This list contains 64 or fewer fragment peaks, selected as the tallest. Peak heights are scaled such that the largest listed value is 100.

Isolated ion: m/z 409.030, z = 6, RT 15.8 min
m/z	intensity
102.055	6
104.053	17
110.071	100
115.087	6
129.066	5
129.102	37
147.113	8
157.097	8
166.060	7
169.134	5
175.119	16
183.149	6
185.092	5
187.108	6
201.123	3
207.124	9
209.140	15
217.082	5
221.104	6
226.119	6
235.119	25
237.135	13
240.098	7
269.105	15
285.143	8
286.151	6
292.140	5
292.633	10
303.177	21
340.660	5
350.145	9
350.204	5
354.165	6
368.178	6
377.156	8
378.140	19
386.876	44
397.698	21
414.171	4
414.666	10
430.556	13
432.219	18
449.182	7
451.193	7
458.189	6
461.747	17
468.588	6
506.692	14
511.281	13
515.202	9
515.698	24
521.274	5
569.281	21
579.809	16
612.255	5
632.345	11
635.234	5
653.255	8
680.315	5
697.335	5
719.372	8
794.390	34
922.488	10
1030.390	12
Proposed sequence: QEHPHTDSDLMHVKPQHEQR (99%)
Modified residues: none | Calculated mass: 2448.1353 Da | Bond coverage: 10 of 19 | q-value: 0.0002 | Stretches of unproven order: Q1-L10
Explained peaks: 175.119 -> y1 +R, 303.177 -> y2 +Q, 432.219 -> y3 +E, 569.281 -> y4 +H, 285.143 -> y4^2, 697.335 -> y5 +Q, 794.390 -> y6 +P, 397.698 -> y6^2, 922.488 -> y7 +K, 461.747 -> y7^2, 511.281 -> y8^2 +V, 579.809 -> y9^2 +H, 386.876 -> y9^3, 430.556 -> y10^3 +M, 286.151 -> y2-NH3, 680.315 -> y5-NH3, 340.660 -> y5-NH3^2, 240.098 -> b2-H2O, 377.156 -> b3-H2O, 378.140 -> b3-NH3, 612.255 -> b5-NH3, 414.171 -> b7-H2O^2, 414.666 -> b7-NH3^2, 1030.390 -> b9-NH3, 515.202 -> b9-H2O^2, 515.698 -> b9-NH3^2, 207.124 -> internal HP-CO, 209.140 -> internal HV-CO, 217.082 -> internal TD, 226.119 -> internal PQ, 235.119 -> internal HP, 237.135 -> internal HV, 269.105 -> internal MH, 368.178 -> internal MHV, 451.193 -> internal PHTD, 653.255 -> internal PHTDSD, 102.055 -> immonium E, 104.053 -> immonium M, 110.071 -> immonium H

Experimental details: Instrument = Orbitrap Fusion ETD; fragmentation = HCD. These are synthetic peptides, not a digest.